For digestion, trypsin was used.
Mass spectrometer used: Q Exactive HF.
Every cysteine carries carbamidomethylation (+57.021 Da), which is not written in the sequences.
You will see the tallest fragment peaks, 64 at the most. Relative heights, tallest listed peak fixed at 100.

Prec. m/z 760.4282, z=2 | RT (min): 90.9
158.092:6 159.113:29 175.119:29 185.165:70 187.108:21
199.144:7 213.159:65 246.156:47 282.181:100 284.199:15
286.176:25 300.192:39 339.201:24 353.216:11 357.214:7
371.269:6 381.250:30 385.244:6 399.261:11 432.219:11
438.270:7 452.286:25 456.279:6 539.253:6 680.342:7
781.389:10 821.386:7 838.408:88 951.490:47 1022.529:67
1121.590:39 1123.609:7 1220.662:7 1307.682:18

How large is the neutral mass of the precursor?
The m/z less the proton mass (1.00728), all multiplied by 2, is 1518.842 Da.

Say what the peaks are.
175.119: y1; 246.156: y2; 432.219: y4; 680.342: y6; 781.389: y7; 838.408: y8; 951.490: y9; 1022.529: y10; 1121.590: y11; 1220.662: y12; 1307.682: y13; 213.159: b2; 300.192: b3; 399.261: b4; 158.092: y1-NH3; 821.386: y8-NH3; 282.181: b3-H2O; 381.250: b4-H2O; 185.165: a2; 159.113: internal SV-CO; 187.108: internal SV; 199.144: internal VV; 284.199: internal VAL; 286.176: internal SVV; 357.214: internal SVVA

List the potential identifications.
VLSVVALGTTFGEAR (99%)

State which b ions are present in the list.
b2, b3 and b4.

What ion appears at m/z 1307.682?
Identity of m/z 1307.682: y13 - the last 13 residues (SVVALGTTFGEAR), charge 1+.

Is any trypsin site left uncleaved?
No site was missed.